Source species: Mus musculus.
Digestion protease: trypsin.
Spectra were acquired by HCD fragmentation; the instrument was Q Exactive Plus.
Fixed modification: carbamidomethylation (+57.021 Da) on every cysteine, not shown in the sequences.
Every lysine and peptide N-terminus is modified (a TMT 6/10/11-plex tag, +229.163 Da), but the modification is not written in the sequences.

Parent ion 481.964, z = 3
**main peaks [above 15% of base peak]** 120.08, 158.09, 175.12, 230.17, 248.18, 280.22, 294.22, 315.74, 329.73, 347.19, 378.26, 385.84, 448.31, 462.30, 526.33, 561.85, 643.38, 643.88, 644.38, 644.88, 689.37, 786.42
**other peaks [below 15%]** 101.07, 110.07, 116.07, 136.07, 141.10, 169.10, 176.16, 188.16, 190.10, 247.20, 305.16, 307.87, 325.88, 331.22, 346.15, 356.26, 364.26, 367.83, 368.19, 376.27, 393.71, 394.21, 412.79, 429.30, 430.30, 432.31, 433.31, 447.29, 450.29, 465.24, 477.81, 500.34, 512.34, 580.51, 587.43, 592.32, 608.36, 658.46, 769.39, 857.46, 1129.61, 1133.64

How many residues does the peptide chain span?
It has 9 residues.

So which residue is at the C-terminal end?
Arginine (R)

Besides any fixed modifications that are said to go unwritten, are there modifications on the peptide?
None.

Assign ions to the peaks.
101.07: Imm-Q, 120.08: Imm-F, 158.09: y1-NH3, 175.12: y1, 230.17: whole tag, 294.22: b1^2, 305.16: y2-NH3, 329.73: b2^2, 368.19: int PAQA, 378.26: b3^2, 393.71: y7^2, 394.21: int PPAQ, 462.30: b5^2, 465.24: int PPAQA, 526.33: b6^2, 561.85: b7^2, 587.43: b1, 592.32: y5, 658.46: b2, 689.37: y6, 769.39: y7-NH3, 786.42: y7, 857.46: y8

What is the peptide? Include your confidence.
KAPPAQAFR - near certain